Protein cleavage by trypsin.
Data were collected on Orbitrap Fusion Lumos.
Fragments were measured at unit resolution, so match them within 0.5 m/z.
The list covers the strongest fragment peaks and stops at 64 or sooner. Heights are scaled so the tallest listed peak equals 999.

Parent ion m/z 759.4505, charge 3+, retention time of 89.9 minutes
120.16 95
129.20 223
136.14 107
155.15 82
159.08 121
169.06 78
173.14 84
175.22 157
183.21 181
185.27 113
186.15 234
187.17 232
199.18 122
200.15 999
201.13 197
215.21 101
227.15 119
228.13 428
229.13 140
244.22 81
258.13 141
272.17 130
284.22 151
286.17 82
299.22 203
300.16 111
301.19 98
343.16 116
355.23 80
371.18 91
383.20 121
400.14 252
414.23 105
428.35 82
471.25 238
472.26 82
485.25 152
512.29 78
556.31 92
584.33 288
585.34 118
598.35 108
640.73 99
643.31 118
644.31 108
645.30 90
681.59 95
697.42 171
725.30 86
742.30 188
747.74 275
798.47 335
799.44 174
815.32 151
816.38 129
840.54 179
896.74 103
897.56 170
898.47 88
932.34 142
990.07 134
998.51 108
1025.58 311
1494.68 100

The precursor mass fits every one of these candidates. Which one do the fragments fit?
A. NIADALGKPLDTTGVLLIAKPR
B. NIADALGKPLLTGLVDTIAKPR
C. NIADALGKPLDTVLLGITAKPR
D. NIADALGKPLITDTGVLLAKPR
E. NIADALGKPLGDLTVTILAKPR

E. Matched b and y ions by option: 19 for A, 18 for B, 20 for C, 18 for D and 22 for E.

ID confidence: 99%
Labelled peaks: y1 (175.22), a2 (200.15), b2 (228.13), y2 (272.17), b3 (299.22), y3 (400.14), b4 (414.23), y4 (471.25), y4 iso1 (472.26), b5 (485.25), y10++ (556.31), y5 (584.33), y5 iso1 (585.34), b6 or y17+++ (598.35), y6 (697.42), y14++ (747.74), y7 (798.47), y7 iso1 (799.44), y17++ (896.74), y8 (897.56), y8 iso1 (898.47), y18++ (932.34), y19++ (990.07), y9 (998.51), y20++ (1025.58)